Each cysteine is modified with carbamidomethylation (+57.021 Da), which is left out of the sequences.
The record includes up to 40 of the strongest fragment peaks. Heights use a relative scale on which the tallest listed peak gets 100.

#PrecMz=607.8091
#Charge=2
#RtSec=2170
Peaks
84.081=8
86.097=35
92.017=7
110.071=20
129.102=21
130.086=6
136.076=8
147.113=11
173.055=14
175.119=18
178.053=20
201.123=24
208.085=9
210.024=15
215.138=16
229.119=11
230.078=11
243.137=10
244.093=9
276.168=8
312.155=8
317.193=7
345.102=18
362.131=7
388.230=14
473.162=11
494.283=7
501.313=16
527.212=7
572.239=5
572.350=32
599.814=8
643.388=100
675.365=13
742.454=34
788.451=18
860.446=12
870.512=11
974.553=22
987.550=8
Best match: DGGDQVAALAAAR
Confidence: 99%
Molecular formula: C49H83N17O19
Calculated monoisotopic mass: 1213.6051 Da
Precursor error: -1.2 ppm
Share of listed intensity explained: 52%
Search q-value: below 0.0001
From protein: Hydroxydechloroatrazine ethylaminohydrolase (RAM_09745, A0A9R0U798)
Protein positions: 126-138
Protein's organism: Amycolatopsis mediterranei
Precursor neutral mass: 1213.604 Da
Stretches of unproven order: D1-G2
Peak annotations: {"86.097": "Imm-L/I", "173.055": "b2", "175.119": "y1", "230.078": "b3", "244.093": "int(DQ)", "317.193": "y3", "345.102": "b4", "388.230": "y4", "473.162": "b5", "501.313": "y5", "572.350": "y6", "643.388": "y7", "742.454": "y8", "870.512": "y9"}

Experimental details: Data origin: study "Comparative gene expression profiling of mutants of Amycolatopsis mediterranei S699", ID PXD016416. Origin (species): Amycolatopsis mediterranei S699. The protease used was trypsin. Spectrometer: Q Exactive.